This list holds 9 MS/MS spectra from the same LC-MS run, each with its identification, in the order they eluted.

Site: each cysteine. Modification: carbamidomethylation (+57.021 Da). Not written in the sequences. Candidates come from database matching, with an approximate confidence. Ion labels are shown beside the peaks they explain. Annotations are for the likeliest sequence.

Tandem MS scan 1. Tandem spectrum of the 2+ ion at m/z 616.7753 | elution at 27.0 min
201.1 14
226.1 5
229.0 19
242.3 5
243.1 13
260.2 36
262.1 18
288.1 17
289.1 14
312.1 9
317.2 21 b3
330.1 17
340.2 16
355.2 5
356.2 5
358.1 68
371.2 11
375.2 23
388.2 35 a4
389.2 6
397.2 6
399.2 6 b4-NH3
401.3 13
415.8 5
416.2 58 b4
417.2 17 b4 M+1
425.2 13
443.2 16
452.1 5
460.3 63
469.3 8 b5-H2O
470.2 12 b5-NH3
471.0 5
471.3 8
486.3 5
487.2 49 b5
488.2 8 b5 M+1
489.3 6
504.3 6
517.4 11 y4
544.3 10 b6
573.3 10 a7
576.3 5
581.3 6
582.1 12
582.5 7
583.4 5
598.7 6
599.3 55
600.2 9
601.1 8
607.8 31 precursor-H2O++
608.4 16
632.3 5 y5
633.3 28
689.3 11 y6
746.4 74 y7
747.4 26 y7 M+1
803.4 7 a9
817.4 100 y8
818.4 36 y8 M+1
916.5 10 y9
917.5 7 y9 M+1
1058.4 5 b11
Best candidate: DSNVAGGDDINR, 0.99
Elemental formula: C47H77N17O22
Theoretical neutral mass: 1231.5429 Da
Mass error: -5.6 ppm
Bonds covered: 7 of 11

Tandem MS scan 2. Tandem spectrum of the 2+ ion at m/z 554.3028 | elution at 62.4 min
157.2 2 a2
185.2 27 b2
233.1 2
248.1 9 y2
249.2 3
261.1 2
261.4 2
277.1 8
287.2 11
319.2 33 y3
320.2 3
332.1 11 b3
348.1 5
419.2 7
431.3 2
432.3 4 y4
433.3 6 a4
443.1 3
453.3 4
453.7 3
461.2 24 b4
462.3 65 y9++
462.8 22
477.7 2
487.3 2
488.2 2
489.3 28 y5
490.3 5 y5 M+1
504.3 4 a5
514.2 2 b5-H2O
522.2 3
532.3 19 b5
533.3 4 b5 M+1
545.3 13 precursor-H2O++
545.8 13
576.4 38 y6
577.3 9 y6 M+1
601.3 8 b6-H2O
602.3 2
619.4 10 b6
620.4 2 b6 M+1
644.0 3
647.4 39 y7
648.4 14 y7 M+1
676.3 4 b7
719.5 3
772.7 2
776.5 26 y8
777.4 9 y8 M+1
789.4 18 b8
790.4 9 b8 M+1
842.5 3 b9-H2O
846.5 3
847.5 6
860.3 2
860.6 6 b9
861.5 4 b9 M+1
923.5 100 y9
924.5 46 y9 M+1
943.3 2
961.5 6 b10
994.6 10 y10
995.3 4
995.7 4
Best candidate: IAFEASGIATK, 0.99
Elemental formula: C50H82N12O16
Theoretical neutral mass: 1106.5972 Da
Mass error: -5.5 ppm
Bonds covered: 10 of 10

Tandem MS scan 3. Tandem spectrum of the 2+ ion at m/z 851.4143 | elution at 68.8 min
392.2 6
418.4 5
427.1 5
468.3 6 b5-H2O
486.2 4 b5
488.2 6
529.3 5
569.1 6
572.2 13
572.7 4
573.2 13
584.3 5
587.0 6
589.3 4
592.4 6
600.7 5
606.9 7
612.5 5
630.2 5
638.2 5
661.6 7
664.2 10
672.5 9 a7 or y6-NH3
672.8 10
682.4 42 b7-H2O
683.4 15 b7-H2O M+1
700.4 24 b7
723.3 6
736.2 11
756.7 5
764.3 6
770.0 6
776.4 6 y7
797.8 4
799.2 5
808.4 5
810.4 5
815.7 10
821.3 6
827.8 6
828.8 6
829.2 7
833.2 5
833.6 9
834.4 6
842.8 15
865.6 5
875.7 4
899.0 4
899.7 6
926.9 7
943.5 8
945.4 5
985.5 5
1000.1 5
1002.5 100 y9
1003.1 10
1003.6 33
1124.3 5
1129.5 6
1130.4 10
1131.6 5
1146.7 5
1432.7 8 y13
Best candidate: TPASETIPESVENATR, 0.90
Elemental formula: C70H116N20O29
Theoretical neutral mass: 1700.8217 Da
Mass error: -4.5 ppm
Bonds covered: 4 of 15

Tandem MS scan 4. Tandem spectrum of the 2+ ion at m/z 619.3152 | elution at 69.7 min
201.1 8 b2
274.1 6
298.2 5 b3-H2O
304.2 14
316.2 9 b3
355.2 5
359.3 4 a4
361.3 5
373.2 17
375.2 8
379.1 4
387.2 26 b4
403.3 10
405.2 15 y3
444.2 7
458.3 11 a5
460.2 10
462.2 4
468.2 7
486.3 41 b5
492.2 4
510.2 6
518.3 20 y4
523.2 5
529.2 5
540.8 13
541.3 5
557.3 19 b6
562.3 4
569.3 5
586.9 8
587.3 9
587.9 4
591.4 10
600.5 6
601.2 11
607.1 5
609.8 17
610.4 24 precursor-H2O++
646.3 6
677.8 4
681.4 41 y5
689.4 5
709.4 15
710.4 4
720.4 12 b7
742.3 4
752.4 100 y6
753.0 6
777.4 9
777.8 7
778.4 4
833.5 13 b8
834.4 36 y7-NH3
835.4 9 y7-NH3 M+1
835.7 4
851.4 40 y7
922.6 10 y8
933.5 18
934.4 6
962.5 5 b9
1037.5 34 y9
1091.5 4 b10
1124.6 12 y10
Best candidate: ISDAVAYIEEK, 0.99
Elemental formula: C55H88N12O20
Theoretical neutral mass: 1236.6238 Da
Mass error: -6.4 ppm
Bonds covered: 10 of 10

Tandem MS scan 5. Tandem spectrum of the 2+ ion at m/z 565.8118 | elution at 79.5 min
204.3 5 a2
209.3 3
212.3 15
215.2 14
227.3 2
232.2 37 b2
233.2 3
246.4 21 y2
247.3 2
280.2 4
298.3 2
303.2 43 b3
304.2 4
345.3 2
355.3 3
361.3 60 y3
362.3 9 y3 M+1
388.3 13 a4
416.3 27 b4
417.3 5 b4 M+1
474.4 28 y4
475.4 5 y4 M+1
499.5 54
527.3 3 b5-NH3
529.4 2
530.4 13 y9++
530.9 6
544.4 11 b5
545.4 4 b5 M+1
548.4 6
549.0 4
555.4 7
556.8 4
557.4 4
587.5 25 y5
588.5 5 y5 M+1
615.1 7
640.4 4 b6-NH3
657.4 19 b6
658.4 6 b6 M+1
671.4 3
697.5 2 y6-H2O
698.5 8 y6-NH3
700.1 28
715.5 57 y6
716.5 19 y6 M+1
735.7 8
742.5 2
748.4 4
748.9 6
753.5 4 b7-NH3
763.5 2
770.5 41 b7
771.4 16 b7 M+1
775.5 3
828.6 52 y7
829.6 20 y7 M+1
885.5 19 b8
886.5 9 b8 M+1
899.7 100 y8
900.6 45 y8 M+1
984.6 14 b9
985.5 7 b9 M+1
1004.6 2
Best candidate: ACAIQILDVK, 0.99
Elemental formula: C49H87N13O15S
Theoretical neutral mass: 1129.6165 Da
Mass error: -6.6 ppm
Bonds covered: 9 of 9

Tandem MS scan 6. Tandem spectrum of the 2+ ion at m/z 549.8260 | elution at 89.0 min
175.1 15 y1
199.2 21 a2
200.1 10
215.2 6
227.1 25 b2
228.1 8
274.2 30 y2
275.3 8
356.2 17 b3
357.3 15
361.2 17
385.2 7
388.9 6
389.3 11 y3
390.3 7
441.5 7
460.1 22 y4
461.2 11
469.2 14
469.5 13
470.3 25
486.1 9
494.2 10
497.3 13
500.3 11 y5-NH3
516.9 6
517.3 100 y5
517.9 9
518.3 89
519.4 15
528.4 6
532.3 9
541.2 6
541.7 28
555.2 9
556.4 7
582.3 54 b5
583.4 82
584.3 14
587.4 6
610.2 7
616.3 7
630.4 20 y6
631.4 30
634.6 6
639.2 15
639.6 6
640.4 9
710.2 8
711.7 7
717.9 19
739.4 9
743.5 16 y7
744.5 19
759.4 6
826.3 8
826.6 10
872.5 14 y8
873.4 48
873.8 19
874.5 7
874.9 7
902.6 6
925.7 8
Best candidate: ILELLGADVR, 0.99
Elemental formula: C49H87N13O15
Theoretical neutral mass: 1097.6445 Da
Mass error: -6.4 ppm
Bonds covered: 8 of 9

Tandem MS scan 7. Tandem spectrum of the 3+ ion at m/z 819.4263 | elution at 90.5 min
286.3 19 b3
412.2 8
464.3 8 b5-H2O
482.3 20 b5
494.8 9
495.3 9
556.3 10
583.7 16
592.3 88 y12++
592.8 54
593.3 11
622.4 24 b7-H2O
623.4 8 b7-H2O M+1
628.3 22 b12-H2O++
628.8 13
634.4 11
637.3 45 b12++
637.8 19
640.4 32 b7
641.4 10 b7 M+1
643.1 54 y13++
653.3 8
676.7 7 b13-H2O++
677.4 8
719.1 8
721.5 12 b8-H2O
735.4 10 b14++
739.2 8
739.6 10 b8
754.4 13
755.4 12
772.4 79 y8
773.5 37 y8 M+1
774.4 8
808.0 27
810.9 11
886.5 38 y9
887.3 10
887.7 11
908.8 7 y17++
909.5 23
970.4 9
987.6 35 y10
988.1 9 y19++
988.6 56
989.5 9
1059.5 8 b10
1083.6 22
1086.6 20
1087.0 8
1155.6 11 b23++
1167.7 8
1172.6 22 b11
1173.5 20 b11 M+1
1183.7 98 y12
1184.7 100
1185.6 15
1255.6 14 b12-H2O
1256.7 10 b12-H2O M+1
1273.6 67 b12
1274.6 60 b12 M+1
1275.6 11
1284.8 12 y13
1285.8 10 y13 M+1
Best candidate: IATPVGTVCCITPVTNPTATAIAK, 0.90
Elemental formula: C106H182N28O34S2
Theoretical neutral mass: 2455.2815 Da
Mass error: -9.9 ppm
Bonds covered: 11 of 23

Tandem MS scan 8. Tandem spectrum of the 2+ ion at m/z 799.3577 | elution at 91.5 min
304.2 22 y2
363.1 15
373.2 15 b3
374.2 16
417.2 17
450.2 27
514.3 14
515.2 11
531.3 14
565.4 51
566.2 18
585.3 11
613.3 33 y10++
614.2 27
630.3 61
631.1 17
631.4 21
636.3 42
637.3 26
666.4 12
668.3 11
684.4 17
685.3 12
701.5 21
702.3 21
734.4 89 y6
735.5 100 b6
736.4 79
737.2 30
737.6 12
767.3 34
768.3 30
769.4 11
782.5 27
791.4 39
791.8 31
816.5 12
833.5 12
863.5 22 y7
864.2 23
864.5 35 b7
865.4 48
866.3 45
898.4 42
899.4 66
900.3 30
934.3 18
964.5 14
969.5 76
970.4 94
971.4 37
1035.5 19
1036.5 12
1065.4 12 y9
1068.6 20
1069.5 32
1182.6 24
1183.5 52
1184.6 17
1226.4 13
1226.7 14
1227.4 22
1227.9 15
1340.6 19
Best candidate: CVICMAEPFSVER, 0.90
Elemental formula: C67H108N18O21S3
Theoretical neutral mass: 1596.7099 Da
Mass error: -5.6 ppm
Bonds covered: 5 of 12

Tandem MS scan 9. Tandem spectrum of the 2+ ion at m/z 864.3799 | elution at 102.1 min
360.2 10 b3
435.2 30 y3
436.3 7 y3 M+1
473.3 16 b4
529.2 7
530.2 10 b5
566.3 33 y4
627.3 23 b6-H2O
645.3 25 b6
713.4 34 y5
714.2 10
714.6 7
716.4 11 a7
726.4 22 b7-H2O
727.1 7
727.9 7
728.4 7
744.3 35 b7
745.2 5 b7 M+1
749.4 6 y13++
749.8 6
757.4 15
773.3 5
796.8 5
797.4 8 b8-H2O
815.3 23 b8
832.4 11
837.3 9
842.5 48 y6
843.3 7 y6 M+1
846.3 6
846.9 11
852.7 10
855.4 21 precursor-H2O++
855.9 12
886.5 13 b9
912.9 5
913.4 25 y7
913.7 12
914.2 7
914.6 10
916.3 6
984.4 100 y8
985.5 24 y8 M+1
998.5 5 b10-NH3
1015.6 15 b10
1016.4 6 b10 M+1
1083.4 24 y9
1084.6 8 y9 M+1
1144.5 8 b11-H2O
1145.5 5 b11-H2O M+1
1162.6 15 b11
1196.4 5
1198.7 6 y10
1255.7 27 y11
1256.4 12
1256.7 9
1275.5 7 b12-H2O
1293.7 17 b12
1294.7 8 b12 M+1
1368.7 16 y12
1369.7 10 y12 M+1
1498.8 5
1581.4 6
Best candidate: TEELGDVAAEFMCQK, 0.99
Elemental formula: C72H114N18O27S2
Theoretical neutral mass: 1726.7542 Da
Mass error: -5.2 ppm
Bonds covered: 11 of 14

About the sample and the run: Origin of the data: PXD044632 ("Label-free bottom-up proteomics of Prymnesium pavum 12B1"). Taxonomy: Prymnesium parvum. Sample details: strain: 12B1; material: lyophilized cell pellet; extract: tryptic peptides (urea/SDS lysate). Enzymatic digestion was performed using trypsin. The instrument was Orbitrap Fusion, and the fragmentation method was CID. Fragment m/z values are accurate only to about 0.5.